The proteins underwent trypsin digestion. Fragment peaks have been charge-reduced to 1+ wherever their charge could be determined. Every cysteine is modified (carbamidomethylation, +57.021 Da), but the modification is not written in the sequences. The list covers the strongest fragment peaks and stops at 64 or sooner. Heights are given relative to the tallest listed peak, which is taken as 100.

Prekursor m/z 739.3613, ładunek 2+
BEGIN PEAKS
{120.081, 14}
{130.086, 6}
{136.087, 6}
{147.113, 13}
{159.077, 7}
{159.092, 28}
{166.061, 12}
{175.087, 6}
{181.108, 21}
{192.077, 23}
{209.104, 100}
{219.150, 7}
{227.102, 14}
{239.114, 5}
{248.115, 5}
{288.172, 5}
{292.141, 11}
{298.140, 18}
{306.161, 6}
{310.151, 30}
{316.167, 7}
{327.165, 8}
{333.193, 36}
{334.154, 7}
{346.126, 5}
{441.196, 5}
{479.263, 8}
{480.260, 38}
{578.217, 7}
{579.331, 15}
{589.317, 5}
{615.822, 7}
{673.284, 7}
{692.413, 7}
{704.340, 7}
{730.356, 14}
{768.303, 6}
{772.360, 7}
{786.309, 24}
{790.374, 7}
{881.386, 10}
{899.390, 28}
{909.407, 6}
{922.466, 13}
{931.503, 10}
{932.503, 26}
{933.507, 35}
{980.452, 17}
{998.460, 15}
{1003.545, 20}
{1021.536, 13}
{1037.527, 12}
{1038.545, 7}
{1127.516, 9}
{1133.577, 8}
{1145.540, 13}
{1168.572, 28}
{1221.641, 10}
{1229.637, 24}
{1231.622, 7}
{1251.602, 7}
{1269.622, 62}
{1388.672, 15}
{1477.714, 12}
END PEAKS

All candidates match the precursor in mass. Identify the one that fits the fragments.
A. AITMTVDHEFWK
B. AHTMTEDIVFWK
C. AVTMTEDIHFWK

B fits best. How many b and y ions does each candidate match? 5 for A, 15 for B and 5 for C.

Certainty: almost certain, 99%
Fragment matches: 209.10 is b2 | 1269.62 is y10 | 480.26 is y3 | 333.19 is y2 | 310.15 is b3 | 159.09 is W immonium | 899.39 is b8 | 1168.57 is y9 | 786.31 is b7 | 181.11 is a2 | 980.45 is b9-H2O | 579.33 is y4 | 998.46 is b9 | 1388.67 is y11-H2O | 120.08 is F immonium | 730.36 is precursor-H2O++ | 147.11 is y1 | 1145.54 is b10 | 1037.53 is y8 | 1477.71 is precursor | 292.14 is b3-H2O | 881.39 is b8-H2O | 1127.52 is b10-H2O | 692.41 is y5 | 1251.60 is y10-H2O | 334.15 is int FW | 316.17 is y2-NH3 | 130.09 is y1-NH3 | 768.30 is b7-H2O | 306.16 is int FW-CO | 346.13 is int TED | 239.11 is int HT | 441.20 is b4